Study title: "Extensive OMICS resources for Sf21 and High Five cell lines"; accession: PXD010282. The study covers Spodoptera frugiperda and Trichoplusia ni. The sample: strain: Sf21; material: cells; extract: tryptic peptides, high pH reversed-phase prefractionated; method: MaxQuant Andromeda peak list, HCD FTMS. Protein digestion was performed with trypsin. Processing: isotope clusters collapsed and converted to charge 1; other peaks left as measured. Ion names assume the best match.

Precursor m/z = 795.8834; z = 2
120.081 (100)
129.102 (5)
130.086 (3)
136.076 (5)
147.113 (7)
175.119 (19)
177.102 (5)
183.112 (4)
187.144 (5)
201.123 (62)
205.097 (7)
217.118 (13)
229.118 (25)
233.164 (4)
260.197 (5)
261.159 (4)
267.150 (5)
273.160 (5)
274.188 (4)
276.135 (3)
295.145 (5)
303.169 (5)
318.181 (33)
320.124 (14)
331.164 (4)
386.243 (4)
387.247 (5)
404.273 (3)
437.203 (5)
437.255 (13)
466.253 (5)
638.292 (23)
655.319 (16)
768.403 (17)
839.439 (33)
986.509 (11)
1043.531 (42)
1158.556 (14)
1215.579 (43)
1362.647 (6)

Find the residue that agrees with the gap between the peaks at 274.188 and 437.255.
It works out to 163.067, which fits tyrosine (Y) (residue mass 163.063).

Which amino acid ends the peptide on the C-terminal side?
Arginine [R].

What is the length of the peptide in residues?
A total of 13 residues.

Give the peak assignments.
y1 +R at 175.119, y2 +V at 274.188, y3 +Y at 437.255, y4 +W(+31.99) at 655.319, y5 +I at 768.403, y6 +A at 839.439, y7 +F at 986.509, y8 +G at 1043.531, y9 +D at 1158.556, y10 +G at 1215.579, y11 +F at 1362.647, b2 +DL at 229.118, y4-NH3 at 638.292, a2 at 201.123, int FG-CO at 177.102, int FG at 205.097, int LF-CO at 233.164, int LF at 261.159, int GFA at 276.135, int LFG at 318.181, int FGD at 320.124, immonium F at 120.081, immonium Y at 136.076

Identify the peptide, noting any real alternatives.
DLFGDGFAIW(+31.99)YVR - 90%

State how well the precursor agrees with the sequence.
Error +0.5 ppm vs. calculated m/z 795.8830.

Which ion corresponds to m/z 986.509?
Ion y7 is the peak at m/z 986.509: the last 7 residues (FAIWYVR), charge 1+.

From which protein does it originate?
SFRICE_015498 (SFRICE_015498, A0A2H1WIV8, Spodoptera frugiperda), residues 102 to 114 (not unique: other genes encoding it, 2).

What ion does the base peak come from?
The identity of the m/z 120.081 peak is immonium F: the immonium ion of phenylalanine.